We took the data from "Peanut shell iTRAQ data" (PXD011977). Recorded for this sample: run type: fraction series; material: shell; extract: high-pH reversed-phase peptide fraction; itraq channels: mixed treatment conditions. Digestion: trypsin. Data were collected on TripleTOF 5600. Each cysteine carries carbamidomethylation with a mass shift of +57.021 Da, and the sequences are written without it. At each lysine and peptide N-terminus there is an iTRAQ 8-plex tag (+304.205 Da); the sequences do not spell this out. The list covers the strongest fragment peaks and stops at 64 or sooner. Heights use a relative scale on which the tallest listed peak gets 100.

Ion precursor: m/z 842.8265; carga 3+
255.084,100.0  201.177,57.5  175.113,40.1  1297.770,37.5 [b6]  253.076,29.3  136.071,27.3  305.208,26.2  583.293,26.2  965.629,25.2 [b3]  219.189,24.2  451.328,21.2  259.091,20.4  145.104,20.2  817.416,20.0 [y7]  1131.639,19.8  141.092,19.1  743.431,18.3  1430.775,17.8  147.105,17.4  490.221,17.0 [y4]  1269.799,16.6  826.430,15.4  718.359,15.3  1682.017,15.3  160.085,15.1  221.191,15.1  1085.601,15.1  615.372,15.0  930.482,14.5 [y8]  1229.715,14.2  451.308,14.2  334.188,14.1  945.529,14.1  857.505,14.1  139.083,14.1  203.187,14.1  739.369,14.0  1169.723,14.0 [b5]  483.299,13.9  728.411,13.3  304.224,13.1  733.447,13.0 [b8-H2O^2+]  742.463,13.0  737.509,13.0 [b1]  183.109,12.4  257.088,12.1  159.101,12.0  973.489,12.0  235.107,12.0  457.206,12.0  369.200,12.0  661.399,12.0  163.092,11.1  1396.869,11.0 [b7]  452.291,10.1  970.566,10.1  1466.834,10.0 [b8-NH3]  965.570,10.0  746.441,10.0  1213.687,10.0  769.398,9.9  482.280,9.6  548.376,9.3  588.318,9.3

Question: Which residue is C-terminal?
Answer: Arginine [R].

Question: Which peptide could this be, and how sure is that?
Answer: {"KIDFGQVSLLVLDEADR": 0.99}